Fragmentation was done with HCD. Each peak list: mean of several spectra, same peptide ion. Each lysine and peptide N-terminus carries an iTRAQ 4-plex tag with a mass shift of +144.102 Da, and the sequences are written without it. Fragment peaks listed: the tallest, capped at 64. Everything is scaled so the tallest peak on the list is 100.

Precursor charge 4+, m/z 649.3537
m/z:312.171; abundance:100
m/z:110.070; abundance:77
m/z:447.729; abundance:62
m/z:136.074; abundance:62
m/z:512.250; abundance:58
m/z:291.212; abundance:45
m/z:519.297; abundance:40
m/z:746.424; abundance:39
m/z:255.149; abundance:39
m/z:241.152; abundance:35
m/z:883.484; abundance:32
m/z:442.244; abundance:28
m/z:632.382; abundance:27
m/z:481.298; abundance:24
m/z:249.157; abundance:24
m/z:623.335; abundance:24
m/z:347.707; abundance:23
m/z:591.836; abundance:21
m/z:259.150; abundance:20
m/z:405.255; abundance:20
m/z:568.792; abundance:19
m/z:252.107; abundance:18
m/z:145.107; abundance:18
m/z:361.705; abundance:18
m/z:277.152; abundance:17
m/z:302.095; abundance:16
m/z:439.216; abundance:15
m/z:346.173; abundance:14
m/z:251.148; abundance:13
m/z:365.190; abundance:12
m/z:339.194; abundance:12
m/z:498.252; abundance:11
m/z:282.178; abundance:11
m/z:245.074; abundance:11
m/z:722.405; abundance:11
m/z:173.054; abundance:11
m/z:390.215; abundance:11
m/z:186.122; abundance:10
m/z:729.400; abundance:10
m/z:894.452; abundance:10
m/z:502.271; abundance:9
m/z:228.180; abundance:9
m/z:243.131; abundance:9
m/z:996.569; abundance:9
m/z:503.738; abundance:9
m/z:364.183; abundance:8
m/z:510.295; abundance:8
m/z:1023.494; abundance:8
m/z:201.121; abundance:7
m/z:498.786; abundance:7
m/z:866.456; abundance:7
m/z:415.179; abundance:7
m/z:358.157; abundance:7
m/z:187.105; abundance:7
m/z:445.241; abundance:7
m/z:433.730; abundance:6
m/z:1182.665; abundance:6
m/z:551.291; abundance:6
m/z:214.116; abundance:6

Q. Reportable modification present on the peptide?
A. Modifications to report: none.

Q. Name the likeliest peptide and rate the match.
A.
1. NLHNVGDELYISVIHNINNK: secure, 99%

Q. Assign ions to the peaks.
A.
- 312.171: b4++
- 110.070: immonium H
- 447.729: b7++
- 136.074: immonium Y
- 512.250: b8++
- 291.212: y1
- 519.297: y3
- 746.424: y5
- 255.149: b3++
- 883.484: y6
- 442.244: y6++
- 632.382: y4
- 481.298: a3
- 249.157: LY-CO internal
- 623.335: b4
- 591.836: y9++
- 259.150: b1
- 405.255: y2
- 568.792: b9++
- 252.107: HN internal
- 145.107: tag ion
- 361.705: b5++
- 277.152: LY internal
- 302.095: GDE internal
- 439.216: b7-NH3++
- 346.173: YIS-H2O internal
- 251.148: LH internal
- 365.190: LHN internal
- 245.074: DE internal
- 722.405: b5
- 173.054: GD internal
- 390.215: b6++
- 186.122: NV-CO internal
- 729.400: y5-NH3
- 894.452: b7
- 502.271: y3-NH3
- 243.131: EL internal
- 996.569: y7
- 503.738: b8-NH3++
- 364.183: YIS internal
- 1023.494: b8
- 201.121: IS internal
- 498.786: y7++
- 866.456: y6-NH3
- 415.179: GDEL internal
- 358.157: DEL internal
- 187.105: SV internal
- 433.730: y6-NH3++
- 1182.665: y9
- 214.116: NV internal

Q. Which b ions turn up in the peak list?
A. b1, b3, b4, b5, b6, b7, b8 and b9.